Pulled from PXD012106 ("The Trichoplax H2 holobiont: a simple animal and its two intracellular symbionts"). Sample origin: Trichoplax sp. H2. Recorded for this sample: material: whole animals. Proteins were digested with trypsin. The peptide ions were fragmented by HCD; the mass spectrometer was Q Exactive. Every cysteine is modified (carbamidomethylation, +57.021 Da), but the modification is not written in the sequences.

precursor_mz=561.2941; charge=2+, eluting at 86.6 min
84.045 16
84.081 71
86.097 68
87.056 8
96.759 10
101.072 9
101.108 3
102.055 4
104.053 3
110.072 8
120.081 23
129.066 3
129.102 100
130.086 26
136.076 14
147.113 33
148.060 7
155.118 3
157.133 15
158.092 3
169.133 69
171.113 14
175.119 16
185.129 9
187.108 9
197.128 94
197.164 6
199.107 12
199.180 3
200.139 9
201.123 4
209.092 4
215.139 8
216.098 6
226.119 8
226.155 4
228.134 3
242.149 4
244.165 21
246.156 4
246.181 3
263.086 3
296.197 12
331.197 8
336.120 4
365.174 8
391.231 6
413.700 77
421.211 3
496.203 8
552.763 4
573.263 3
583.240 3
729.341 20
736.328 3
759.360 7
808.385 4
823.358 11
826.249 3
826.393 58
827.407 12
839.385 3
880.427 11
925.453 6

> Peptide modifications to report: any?
No modifications to list.

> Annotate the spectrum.
129.10: y1-H2O
197.13: b2
413.70: y8^2+
84.08: immonium K-NH3
169.13: a2
826.39: y8
147.11: y1
130.09: y1-NH3
244.17: y2
729.34: y7
296.20: b3
331.20: y3
496.20: PPDAD internal
365.17: y7^2+
925.45: y9
391.23: PVPP internal
808.39: y8-H2O
226.16: y2-H2O
101.11: immonium K
583.24: PPDADS internal

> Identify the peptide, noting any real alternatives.
* VPVPPDADSPK, probability 0.99

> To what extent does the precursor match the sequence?
The m/z should be 561.2955 in theory, so the error is -2.5 ppm.

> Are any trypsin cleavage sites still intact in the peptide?
No missed cleavages.